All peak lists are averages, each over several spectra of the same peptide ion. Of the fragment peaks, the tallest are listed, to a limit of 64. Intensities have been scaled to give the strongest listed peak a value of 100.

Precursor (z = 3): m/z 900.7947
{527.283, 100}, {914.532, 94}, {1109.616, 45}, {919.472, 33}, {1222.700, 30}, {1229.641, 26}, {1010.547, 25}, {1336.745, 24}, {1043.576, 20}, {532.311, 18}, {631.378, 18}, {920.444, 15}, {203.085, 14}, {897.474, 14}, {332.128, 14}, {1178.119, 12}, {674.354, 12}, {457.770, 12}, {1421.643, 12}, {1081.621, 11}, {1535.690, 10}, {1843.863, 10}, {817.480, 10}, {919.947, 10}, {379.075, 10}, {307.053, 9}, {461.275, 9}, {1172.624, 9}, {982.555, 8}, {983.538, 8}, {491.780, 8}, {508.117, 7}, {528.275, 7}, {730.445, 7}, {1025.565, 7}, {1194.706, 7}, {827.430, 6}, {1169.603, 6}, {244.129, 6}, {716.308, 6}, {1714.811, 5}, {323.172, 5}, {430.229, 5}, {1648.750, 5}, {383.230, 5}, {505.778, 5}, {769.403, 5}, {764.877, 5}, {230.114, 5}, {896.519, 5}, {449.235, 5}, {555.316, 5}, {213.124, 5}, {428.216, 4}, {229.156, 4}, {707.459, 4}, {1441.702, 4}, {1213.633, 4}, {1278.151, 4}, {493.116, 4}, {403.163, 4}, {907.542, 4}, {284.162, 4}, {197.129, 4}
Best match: AMEAPLRQIVLNC(diox)GEEPSVVANTVK
Conf.: very high, 99%
Modified residues: dioxidation on C13
Intensity explained: 55%
Protein: Chaperonin GroEL (groEL, P0A6F5)
Position in protein: 446-470
Order taken from the database: A1-M2, P5-R7, N22-K25
Annotation: b2 (203.085) | y2-NH3 (229.156) | int. PSV (284.162) | b3 (332.128) | int. PSVV (383.230) | b4 (403.163) | b8++ (449.235) | y9++ (457.770) | y4 (461.275) | b9++ (505.778) | y5 (532.311) | b10++ (555.316) | y6 (631.378) | int. PLRQIV (707.459) | y7 (730.445) | b7 (769.403) | y8 (817.480) | y9-H2O (896.519) | y9 (914.532) | a9 (982.555) | b9 (1010.547) | y10-H2O (1025.565) | y10 (1043.576) | a10 (1081.621) | b10 (1109.616) | y11 (1172.624) | a11 (1194.706) | b11 (1222.700) | y12 (1229.641) | b12 (1336.745)

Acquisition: This one is from Escherichia coli. The fragmentation method was HCD.